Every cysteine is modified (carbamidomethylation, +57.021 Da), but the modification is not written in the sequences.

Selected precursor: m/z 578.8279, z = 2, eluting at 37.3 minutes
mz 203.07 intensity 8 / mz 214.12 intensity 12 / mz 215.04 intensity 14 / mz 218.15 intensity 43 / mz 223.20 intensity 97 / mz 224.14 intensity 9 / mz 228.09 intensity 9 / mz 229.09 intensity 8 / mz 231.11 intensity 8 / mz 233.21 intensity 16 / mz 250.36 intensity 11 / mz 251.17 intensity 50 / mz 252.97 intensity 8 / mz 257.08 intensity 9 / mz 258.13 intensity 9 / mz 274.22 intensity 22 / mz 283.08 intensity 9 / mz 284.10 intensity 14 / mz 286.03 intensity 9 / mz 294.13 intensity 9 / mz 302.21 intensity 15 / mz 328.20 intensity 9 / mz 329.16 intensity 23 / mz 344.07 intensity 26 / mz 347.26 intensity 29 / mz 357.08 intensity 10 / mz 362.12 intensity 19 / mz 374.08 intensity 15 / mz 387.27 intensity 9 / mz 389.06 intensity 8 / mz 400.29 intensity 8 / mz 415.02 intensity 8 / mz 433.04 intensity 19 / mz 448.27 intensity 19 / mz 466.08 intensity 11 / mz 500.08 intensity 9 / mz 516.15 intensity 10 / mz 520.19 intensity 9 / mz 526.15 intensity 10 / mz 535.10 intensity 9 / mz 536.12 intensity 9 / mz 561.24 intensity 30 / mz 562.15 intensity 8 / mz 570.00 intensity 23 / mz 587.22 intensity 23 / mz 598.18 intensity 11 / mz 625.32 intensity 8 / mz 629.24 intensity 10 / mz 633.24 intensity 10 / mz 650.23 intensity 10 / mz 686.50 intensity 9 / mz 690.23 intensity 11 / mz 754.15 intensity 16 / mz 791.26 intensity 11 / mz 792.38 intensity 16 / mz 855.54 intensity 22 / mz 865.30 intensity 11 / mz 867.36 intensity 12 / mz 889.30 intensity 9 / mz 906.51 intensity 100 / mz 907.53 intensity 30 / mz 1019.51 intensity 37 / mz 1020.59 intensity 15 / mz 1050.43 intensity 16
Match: HINYLEIVR
Chance of being right: 0.99
PTMs: none | Theoretical neutral mass: 1155.6400 Da | Cleavages seen: 5 of 8
Interpreted peaks:
ion	m/z
a2	223.20
b2-H2O	233.21
b2	251.17
y2	274.22
b3-H2O	347.26
y3	387.27
prec-H2O++	570.00
y6	792.38
y7	906.51
y7 isotope	907.53
y8	1019.51
y8 isotope	1020.59

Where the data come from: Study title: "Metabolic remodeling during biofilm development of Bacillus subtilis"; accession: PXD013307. Sampled organism(s): Bacillus subtilis subsp. subtilis NCIB 3610 = ATCC 6051 = DSM 10. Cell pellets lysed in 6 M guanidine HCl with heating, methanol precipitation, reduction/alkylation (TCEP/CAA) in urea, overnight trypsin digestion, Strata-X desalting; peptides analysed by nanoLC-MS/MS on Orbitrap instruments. Recorded for this sample: strain: NCIB 3610; material: pellicle biofilm cells; time: 32 h. Protein cleavage by trypsin. Fragmentation technique: HCD. Fragments were measured at unit resolution, so match them within 0.5 m/z.